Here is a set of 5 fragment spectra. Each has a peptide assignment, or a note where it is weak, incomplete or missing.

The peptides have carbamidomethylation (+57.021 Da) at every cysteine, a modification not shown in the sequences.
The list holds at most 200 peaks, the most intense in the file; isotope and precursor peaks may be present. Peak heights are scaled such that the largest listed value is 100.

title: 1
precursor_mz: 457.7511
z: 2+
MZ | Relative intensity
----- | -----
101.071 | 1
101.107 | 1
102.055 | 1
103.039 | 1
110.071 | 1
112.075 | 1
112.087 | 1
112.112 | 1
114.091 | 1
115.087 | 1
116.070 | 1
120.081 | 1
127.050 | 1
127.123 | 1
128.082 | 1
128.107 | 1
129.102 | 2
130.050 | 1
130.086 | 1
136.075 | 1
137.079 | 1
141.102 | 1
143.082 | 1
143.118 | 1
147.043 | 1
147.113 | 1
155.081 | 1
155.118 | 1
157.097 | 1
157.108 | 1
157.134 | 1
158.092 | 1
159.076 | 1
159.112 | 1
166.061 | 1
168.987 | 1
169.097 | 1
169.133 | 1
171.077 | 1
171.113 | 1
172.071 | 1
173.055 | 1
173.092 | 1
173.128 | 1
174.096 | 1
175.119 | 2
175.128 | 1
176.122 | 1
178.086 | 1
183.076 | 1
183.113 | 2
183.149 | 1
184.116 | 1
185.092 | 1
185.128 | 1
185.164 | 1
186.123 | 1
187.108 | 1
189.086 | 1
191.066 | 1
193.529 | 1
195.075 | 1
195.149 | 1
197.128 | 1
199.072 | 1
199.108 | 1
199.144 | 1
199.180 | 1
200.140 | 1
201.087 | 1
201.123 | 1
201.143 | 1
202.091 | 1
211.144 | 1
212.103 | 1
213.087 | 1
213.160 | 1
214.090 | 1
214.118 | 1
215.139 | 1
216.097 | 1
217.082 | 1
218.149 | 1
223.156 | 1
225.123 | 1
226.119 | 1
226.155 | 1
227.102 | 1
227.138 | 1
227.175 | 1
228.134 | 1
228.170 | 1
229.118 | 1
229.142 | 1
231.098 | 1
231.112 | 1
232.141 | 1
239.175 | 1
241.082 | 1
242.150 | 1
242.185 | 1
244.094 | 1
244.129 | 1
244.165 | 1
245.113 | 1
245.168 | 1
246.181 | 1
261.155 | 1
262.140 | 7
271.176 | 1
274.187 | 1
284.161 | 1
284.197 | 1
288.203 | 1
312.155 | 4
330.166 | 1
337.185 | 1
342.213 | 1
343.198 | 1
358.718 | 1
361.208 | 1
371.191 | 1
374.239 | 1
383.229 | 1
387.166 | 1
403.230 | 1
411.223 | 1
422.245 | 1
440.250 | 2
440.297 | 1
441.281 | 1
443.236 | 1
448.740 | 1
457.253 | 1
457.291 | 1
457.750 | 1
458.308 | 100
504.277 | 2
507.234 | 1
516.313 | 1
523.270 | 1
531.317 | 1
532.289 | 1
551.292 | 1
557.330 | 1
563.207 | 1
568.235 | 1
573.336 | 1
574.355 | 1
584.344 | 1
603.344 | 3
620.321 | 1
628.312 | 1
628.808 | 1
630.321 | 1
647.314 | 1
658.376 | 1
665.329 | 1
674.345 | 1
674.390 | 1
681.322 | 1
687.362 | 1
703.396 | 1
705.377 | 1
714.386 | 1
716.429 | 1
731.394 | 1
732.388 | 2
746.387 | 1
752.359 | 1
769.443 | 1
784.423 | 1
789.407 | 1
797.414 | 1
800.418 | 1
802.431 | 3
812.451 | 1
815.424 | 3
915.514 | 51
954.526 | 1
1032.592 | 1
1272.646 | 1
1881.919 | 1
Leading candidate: no confident match

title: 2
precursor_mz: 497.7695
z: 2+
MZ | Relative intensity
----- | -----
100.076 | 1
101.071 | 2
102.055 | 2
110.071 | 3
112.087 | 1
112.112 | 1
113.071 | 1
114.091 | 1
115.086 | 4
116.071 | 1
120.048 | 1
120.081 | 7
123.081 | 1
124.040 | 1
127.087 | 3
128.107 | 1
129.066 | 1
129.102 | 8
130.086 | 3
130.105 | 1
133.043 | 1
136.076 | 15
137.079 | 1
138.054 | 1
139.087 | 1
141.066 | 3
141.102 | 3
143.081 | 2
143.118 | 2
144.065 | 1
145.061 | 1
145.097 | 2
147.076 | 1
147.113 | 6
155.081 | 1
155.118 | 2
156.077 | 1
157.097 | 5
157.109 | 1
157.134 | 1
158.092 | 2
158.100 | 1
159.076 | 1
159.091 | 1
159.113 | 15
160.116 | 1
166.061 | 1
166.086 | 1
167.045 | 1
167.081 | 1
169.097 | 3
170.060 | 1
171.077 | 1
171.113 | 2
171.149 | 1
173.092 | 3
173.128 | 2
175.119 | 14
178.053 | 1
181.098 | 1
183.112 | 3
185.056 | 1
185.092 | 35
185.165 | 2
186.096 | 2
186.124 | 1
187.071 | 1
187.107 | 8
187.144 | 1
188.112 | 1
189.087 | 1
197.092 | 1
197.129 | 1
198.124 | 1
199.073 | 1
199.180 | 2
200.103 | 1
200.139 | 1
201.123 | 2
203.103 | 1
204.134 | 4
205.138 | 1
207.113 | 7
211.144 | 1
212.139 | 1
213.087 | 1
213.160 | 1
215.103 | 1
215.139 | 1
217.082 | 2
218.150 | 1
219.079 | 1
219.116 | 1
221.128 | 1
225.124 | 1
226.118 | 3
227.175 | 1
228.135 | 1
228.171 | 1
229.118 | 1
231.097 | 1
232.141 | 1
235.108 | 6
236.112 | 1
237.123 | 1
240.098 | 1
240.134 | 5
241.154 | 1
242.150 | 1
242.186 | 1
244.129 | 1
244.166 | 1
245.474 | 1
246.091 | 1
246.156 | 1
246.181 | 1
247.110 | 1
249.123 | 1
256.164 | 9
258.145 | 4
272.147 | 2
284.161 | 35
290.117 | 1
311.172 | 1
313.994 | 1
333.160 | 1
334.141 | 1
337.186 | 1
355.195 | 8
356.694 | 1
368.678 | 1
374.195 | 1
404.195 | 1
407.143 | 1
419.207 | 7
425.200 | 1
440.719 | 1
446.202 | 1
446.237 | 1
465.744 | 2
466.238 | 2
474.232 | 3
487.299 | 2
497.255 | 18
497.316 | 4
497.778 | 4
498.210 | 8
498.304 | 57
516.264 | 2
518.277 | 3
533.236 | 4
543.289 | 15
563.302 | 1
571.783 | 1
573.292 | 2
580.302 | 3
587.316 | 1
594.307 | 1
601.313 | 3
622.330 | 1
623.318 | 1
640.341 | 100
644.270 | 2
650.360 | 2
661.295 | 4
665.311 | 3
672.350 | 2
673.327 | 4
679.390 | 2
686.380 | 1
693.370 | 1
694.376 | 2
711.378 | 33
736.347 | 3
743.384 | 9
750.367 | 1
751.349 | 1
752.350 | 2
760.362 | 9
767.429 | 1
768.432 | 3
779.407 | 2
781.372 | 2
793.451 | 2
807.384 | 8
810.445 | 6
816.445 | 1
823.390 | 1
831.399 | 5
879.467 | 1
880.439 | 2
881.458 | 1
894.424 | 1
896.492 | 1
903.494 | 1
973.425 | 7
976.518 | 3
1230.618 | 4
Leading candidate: (+26.02)-TGVAPPAAER, 0.75
Peak identities:
ion	m/z
a1	100.076
immonium E	102.055
immonium R-NH3	112.087
AA-CO internal	115.086
AP-CO internal	141.102
AA internal	143.081
VA-CO internal	143.118
a2	157.097
y1-H2O	157.109
y1-NH3	158.092
b2-H2O	167.081
AP internal	169.097
VA internal	171.113
y1	175.119
b2	185.092
b2 M+1	186.096
GVA internal	228.135
PAA internal	240.134
a3	256.164
y5++	272.147
b3	284.161
b4-H2O	337.186
b4	355.195
y4	446.237
y5	543.289
y6-H2O	622.330
y6-NH3	623.318
y6	640.341
y7-H2O	693.370
y7	711.378
y8	810.445

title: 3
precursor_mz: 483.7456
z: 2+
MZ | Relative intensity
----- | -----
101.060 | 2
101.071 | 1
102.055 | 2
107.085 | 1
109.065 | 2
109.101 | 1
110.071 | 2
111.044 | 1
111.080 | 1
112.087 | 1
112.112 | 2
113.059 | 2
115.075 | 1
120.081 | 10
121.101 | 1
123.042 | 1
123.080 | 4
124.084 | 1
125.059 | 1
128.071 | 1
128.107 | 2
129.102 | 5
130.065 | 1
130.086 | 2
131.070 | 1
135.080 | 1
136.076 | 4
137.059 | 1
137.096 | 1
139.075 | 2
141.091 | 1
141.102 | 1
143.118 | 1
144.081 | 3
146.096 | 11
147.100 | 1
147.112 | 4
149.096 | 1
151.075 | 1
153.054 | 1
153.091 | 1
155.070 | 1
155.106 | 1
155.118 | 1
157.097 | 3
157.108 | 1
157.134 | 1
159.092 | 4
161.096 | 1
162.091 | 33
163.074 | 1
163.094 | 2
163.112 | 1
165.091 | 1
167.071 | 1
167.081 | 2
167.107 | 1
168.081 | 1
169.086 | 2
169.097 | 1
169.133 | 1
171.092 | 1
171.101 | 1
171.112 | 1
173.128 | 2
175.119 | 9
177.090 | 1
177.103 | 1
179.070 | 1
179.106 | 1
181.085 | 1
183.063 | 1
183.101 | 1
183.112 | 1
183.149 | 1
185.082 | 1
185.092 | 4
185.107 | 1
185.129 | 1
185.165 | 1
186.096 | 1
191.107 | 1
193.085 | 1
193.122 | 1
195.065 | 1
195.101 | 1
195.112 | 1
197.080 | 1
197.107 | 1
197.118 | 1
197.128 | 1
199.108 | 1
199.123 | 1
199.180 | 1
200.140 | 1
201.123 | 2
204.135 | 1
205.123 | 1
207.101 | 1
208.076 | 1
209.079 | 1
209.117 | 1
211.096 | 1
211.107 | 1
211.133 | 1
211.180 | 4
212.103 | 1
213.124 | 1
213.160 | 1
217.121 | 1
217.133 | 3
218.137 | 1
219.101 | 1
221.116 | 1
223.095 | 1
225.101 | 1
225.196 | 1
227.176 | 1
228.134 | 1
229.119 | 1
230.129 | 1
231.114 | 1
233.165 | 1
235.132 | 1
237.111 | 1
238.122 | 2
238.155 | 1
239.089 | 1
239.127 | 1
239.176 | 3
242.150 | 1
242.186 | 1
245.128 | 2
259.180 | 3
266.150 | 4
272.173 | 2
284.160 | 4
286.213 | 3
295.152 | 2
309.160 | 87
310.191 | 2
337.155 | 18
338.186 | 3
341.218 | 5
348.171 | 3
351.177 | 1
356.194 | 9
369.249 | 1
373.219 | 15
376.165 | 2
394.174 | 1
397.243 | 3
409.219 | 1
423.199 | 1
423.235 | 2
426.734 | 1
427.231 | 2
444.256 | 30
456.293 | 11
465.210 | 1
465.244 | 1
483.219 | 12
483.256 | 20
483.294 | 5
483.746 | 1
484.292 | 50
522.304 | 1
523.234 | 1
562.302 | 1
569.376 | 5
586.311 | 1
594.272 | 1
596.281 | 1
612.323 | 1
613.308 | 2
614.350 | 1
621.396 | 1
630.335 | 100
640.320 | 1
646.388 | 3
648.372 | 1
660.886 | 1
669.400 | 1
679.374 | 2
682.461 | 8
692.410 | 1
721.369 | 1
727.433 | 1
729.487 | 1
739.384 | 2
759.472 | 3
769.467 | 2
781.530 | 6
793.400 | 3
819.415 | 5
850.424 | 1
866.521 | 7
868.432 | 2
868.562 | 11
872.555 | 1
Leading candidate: (+26.02)-FYWAPTR, 0.65
Peak identities:
ion	m/z
immonium R-NH3	112.087
immonium F	120.081
immonium Y	136.076
AP-CO internal	141.102
a1	146.096
a1 M+1	147.100
y1-H2O	157.108
immonium W	159.092
AP internal	169.097
PT-CO internal	171.112
y1	175.119
PT internal	199.108
a2	309.160
b2	337.155
y3-NH3	356.194
y3	373.219
y4-NH3	427.231
y4	444.256
precursor++	483.746
b3	523.234
b4	594.272
y5-H2O	612.323
y5-NH3	613.308
y5	630.335
y6	793.400

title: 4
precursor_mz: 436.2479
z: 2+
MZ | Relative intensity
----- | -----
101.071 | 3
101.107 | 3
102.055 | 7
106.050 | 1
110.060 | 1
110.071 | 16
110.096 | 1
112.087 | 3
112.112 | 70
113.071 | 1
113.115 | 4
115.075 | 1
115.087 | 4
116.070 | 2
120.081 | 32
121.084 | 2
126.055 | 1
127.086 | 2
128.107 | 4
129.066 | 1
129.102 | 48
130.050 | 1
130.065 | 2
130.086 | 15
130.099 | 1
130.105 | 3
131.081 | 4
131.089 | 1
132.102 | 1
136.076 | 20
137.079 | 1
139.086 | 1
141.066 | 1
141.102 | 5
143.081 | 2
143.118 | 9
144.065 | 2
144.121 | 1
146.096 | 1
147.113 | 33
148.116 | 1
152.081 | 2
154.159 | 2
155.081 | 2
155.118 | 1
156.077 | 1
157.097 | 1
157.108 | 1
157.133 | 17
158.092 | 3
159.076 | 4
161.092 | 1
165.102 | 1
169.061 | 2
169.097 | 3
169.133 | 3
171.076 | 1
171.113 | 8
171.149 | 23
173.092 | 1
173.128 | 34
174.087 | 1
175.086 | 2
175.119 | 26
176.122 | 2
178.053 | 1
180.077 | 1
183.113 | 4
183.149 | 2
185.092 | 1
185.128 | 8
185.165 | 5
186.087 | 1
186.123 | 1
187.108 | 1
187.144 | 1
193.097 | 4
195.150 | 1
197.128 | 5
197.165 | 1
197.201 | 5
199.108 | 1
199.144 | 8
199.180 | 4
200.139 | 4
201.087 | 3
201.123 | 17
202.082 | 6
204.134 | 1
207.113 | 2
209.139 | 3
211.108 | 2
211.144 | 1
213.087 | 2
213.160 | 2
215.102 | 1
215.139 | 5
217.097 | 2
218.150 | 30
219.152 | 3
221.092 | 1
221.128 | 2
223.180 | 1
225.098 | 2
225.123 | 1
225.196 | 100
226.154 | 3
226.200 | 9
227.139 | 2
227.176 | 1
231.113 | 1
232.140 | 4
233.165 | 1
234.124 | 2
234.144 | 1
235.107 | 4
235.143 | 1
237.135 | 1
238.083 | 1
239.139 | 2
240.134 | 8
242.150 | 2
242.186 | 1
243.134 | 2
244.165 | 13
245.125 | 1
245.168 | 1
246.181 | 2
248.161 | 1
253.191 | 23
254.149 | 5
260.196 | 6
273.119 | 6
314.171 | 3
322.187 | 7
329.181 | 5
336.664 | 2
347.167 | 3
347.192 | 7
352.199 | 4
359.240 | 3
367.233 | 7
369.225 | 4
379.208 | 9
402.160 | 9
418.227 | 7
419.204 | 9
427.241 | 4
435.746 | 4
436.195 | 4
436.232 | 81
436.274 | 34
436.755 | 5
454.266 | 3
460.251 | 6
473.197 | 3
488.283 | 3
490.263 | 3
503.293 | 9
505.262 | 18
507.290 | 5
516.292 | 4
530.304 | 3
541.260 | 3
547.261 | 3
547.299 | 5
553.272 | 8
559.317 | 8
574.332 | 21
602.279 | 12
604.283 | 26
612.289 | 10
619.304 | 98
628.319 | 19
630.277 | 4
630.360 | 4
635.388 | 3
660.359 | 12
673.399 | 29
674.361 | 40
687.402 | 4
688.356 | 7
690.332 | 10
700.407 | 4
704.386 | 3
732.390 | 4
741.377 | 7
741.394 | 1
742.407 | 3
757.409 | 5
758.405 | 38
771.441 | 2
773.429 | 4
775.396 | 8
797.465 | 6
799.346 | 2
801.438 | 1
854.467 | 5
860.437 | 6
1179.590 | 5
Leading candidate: (+26.02)-LLNSAEAK, 0.60
Peak identities:
ion	m/z
immonium K	101.107
immonium E	102.055
a1	112.112
a1 M+1	113.115
y1-H2O	129.102
y1-NH3	130.086
y1	147.113
y1 M+1	148.116
y2-H2O	200.139
y2-NH3	201.123
y2	218.150
y2 M+1	219.152
a2	225.196
a2 M+1	226.200
b2	253.191
NSA internal	273.119
y3-H2O	329.181
y3	347.192
b3	367.233
NSAE internal	402.160
y4	418.227
precursor-H2O++	427.241
b4	454.266
y5	505.262
b5-H2O	507.290
y6-NH3	602.279
y6	619.304
y7	732.390

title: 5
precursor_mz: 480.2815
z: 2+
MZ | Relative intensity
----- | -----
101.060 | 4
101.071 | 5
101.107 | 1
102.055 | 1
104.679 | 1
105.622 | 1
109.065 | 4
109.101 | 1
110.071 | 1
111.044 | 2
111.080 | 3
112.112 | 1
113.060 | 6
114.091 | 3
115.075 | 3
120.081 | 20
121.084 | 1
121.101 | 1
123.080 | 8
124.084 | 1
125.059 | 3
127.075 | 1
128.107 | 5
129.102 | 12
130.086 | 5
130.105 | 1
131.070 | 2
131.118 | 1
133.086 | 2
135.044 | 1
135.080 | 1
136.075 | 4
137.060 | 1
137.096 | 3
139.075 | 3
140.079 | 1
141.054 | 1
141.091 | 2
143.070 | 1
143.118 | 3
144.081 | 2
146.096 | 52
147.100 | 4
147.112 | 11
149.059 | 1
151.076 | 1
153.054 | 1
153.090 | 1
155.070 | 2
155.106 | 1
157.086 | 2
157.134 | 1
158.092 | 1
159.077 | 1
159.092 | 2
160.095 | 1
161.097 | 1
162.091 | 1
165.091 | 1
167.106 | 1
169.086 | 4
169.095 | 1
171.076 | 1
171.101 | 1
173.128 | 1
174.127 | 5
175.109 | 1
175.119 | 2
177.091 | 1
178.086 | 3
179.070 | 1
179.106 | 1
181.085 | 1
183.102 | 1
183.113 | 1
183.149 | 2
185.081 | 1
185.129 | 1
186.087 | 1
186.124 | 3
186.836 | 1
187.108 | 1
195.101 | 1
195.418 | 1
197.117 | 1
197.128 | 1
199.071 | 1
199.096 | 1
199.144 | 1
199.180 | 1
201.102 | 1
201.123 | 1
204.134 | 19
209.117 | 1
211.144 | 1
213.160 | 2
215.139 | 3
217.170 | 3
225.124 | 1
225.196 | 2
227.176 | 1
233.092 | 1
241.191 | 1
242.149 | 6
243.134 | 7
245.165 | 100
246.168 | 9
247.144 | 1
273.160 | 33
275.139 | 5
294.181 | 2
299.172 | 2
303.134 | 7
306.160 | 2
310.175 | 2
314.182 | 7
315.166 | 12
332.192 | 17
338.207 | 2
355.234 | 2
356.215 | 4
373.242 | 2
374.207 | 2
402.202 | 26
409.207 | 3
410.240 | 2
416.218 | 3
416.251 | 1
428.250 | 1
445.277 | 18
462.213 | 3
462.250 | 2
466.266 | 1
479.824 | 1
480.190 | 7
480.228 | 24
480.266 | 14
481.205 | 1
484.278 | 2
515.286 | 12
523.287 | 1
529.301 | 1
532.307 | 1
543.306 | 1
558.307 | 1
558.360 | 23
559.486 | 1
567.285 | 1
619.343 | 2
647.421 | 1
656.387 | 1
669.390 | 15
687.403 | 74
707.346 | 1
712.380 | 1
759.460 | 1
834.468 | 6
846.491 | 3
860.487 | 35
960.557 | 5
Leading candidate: (+26.02)-VFELLQGK, 0.80
Peak identities:
ion	m/z
immonium Q	101.071
immonium K	101.107
immonium E	102.055
immonium F	120.081
immonium F M+1	121.084
y1-H2O	129.102
y1-NH3	130.086
y1-H2O M+1	130.105
y1	147.112
QG-CO internal	158.092
QG internal	186.087
y2-H2O	186.124
y2-NH3	187.108
LL-CO internal	199.180
y2	204.134
EL-CO internal	215.139
EL-H2O internal	225.124
LL internal	227.176
LQ internal	242.149
EL internal	243.134
a2	245.165
a2 M+1	246.168
b2	273.160
LQG internal	299.172
y3-H2O	314.182
y3-NH3	315.166
y3	332.192
ELL-H2O internal	338.207
LLQ internal	355.234
ELL internal	356.215
a3	374.207
b3	402.202
y4-NH3	428.250
y4	445.277
ELLQ internal	484.278
b4	515.286
y5	558.360
y6-H2O	669.390
y6	687.403
y7	834.468

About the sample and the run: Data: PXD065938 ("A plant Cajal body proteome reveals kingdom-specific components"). The biological material was derived from Nicotiana benthamiana. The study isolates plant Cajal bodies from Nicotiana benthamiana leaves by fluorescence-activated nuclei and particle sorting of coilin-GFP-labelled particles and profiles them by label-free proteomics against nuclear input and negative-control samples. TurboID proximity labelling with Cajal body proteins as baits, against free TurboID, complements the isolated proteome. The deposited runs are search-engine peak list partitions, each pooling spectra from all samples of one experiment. Proteins were digested with trypsin. Fragment m/z values are singly charged equivalents where a charge could be assigned, and as recorded otherwise.